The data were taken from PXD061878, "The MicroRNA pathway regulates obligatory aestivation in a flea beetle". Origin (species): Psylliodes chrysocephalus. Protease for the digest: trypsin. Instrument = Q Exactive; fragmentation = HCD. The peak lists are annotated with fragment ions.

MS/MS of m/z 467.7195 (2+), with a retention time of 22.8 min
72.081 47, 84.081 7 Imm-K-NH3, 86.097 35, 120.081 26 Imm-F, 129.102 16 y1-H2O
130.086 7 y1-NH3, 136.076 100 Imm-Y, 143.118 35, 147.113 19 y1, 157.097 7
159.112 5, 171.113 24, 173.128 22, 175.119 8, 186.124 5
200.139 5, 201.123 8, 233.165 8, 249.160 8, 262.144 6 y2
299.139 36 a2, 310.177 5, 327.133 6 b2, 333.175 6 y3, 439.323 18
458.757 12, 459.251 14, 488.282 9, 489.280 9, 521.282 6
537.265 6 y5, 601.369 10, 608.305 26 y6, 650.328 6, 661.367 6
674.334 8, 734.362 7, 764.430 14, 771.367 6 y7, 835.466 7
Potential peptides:
1) YYAGFADK: 99%
Mods: none | Calculated mass: 933.4232 Da | Error: +1.3 ppm | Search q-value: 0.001 | Taxon: Psylliodes chrysocephalus | Measured neutral mass: 933.424 Da | Order not shown by the fragments: G4-F5